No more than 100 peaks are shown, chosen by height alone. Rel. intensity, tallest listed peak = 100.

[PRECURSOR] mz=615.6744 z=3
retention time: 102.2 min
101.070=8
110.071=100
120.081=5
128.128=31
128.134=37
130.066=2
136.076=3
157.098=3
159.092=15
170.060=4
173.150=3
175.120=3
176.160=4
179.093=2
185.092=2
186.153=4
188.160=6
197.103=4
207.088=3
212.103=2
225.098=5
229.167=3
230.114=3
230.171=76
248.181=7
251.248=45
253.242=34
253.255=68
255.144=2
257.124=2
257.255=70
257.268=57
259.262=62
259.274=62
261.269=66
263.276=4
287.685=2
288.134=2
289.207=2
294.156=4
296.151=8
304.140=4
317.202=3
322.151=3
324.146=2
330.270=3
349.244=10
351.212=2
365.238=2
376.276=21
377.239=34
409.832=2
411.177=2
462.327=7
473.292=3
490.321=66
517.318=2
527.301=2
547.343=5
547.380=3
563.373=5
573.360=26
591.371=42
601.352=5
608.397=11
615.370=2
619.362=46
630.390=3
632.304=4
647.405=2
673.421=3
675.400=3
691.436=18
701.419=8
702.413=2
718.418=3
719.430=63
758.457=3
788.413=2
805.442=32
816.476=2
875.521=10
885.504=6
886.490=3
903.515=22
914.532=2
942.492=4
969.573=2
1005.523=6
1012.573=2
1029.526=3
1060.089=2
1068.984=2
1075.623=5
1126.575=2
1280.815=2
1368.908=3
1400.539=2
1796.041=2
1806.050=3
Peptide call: (+229.16)-FITQPSHWENK(+229.16), probability 99%
Mass error: +1.5 ppm
Backbone bonds with an ion: 9 of 10
Protein match: Vitellogenin domain-containing protein (MGAL_10B068583, A0A8B6DJL7)
Protein positions: 1941-1951
Taxon: Mytilus galloprovincialis
Observed mass: 1844.001 Da
Ion assignments: immonium Q (101.070), immonium H (110.071), immonium F (120.081), tag reporter (128.128), tag reporter (128.134), internal PS-CO (157.098), immonium W (159.092), internal PS (185.092), internal SH-CO (197.103), internal SH-H2O (207.088), internal TQ-H2O (212.103), internal SH (225.098), internal TQ (230.114), cleaved tag (230.171), internal HW-CO (296.151), internal PSH-H2O (304.140), internal PSH (322.151), internal HW (324.146), a1 (349.244), y1 (376.276), b1 (377.239), internal SHW (411.177), a2 (462.327), y2-NH3 (473.292), b2 (490.321), a3 (563.373), b3-H2O (573.360), b3 (591.371), y3-H2O (601.352), y3 (619.362), a4 (691.436), b4-H2O (701.419), b4 (719.430), y4-NH3 (788.413), y4 (805.442), b5 (816.476), a6 (875.521), b6-H2O (885.504), b6-NH3 (886.490), b6 (903.515), y5 (942.492), y6 (1029.526), y7 (1126.575)

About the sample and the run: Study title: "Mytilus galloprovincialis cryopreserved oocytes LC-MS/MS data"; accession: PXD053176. Biological source: Mytilus galloprovincialis. Recorded for this sample: material: oocytes; multiplexed conditions: seawater control, DMSO 1.5 M, ethylene glycol 1.5 M, each cryoprotectant with flash freezing or monitored slow freezing; fraction: 6. Proteins were proteolysed with trypsin. Data acquired on LTQ Orbitrap Elite.